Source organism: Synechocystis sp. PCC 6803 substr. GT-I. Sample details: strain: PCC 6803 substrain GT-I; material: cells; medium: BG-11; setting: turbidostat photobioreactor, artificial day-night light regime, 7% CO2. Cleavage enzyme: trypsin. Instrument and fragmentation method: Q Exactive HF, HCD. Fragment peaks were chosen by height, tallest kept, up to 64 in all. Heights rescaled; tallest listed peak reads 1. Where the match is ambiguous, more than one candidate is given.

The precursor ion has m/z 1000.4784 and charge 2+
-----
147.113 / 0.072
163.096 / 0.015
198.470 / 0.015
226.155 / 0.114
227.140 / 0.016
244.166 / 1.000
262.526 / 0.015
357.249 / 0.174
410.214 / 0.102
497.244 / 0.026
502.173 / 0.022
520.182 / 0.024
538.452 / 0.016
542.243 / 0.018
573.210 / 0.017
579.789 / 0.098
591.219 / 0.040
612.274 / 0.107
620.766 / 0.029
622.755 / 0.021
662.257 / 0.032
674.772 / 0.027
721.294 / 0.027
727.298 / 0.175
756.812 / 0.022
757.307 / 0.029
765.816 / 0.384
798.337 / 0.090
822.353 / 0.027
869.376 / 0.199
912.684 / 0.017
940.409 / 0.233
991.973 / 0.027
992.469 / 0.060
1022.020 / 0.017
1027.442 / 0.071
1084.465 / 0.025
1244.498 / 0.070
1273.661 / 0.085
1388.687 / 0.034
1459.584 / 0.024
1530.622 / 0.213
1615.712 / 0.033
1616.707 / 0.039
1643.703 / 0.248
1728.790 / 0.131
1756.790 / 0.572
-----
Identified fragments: 147.113 -> y1 +K, 244.166 -> y2 +P, 357.249 -> y3 +I, 1273.661 -> y13, 1388.687 -> y14 +D, 410.214 -> b4, 497.244 -> b5 +S, 612.274 -> b6 +D, 727.298 -> b7 +D, 798.337 -> b8 +A, 869.376 -> b9 +A, 940.409 -> b10 +A, 1027.442 -> b11 +S, 1084.465 -> b12 +G, 1244.498 -> b13 +C[+57.0215], 622.755 -> b13^2, 1459.584 -> b15 +SQ, 1530.622 -> b16 +A, 765.816 -> b16^2, 1643.703 -> b17 +I, 822.353 -> b17^2, 1756.790 -> b18 +I, 226.155 -> y2-H2O, 227.140 -> y2-NH3, 721.294 -> b15-H2O^2, 756.812 -> b16-H2O^2, 757.307 -> b16-NH3^2, 1615.712 -> a17, 1728.790 -> a18, 991.973 -> precursor-NH3^2, 992.469 -> precursor-NH3^2 M+1, 1616.707 -> a17 M+1
Call: RN[-17.0265]GVSDDAAASGC[+57.0215]SQAIIPK, 0.70
Precursor neutral mass: 1998.942 Da